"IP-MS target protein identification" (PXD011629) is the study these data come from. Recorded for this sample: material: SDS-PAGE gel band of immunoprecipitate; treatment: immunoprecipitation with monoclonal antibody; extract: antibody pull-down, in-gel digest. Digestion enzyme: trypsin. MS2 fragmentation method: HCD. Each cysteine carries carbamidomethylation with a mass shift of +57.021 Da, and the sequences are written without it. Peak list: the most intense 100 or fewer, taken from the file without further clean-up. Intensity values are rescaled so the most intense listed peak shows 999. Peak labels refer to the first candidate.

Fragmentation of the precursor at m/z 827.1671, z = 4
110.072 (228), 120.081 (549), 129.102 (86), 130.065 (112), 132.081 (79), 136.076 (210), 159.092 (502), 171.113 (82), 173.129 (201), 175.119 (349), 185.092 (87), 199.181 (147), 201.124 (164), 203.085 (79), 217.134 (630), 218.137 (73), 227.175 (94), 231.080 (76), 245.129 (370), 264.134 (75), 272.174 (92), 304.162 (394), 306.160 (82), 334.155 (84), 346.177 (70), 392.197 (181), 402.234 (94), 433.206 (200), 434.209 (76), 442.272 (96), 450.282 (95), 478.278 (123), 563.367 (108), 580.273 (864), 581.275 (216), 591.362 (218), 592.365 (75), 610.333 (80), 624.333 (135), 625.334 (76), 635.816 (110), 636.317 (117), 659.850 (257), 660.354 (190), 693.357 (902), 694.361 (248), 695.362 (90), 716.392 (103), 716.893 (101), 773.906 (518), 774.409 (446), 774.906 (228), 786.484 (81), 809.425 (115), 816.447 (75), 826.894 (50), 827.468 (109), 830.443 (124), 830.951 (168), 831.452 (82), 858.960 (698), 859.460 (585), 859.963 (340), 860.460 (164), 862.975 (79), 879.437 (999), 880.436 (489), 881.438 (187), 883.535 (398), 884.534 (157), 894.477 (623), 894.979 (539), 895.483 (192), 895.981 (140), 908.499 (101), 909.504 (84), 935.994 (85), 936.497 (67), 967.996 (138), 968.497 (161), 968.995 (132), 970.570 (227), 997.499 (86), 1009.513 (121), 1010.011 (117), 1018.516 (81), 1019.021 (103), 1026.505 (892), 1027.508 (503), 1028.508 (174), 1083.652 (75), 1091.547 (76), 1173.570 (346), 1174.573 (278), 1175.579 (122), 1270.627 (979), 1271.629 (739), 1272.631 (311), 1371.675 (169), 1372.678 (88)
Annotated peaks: 879.44 [y6], 1270.63 [y9], 693.36 [y5], 1026.51 [y7], 580.27 [y4], 1271.63 [y9 13C], 858.96 [b16²⁺], 217.13 [int PF-CO], 894.48 [b17²⁺], 859.46 [b16²⁺ 13C], 120.08 [immonium F], 894.98 [b17²⁺ 13C], 773.91 [b14²⁺], 1027.51 [y7 13C], 159.09 [immonium W], 880.44 [y6 13C], 774.41 [b14²⁺ 13C], 304.16 [y2], 245.13 [int PF], 175.12 [y1], 1173.57 [y8], 859.96 [b16²⁺ 13C2], 1272.63 [y9 13C2], 1174.57 [y8 13C], 659.85 [b12²⁺], 694.36 [y5 13C], 110.07 [immonium H], 774.91 [b14²⁺ 13C2], 591.36 [b5], 581.28 [y4 13C], 173.13 [int VT-CO], 433.21 [y3], 895.48 [b17²⁺ 13C2], 660.35 [b12²⁺ 13C], 881.44 [y6 13C2], 392.20 [int PFF], 1028.51 [y7 13C2], 1371.68 [y10], 830.95 [b15²⁺ 13C], 860.46 [b16²⁺ 13C3], 201.12 [int VT], 968.50 [b18²⁺ 13C], 199.18 [a2], 895.98 [b17²⁺ 13C3], 968.00 [b18²⁺], 624.33 [b11²⁺], 969.00 [b18²⁺ 13C2], 830.44 [b15²⁺], 478.28 [b4], 1175.58 [y8 13C2], 1009.51 [b19-H2O²⁺], 1010.01 [b19-H2O²⁺ 13C], 636.32 [y9²⁺ 13C], 635.82 [y9²⁺], 563.37 [a5], 716.39 [b13²⁺], 1019.02 [b19²⁺ 13C], 908.50 [b8], 716.89 [b13²⁺ 13C], 450.28 [a4], 227.18 [b2], 695.36 [y5 13C2], 1372.68 [y10 13C], 334.16 [int FW], 909.50 [b8 13C], 306.16 [int FW-CO], 171.11 [int AV], 831.45 [b15²⁺ 13C2], 1018.52 [b19²⁺], 434.21 [y3 13C], 592.37 [b5 13C], 218.14 [int PF-CO 13C], 346.18 [int TPF]
Peptide call: LLNHIM(ox)AVTTHALDLGAM(ox)TPFFWLFEER (99%)
Modified residues: oxidation on M6 and oxidation on M18
Elemental formula: C153H229N37O41S2
Theoretical neutral mass: 3304.6413 Da
Precursor error: -0.6 ppm
Explained intensity: 88%
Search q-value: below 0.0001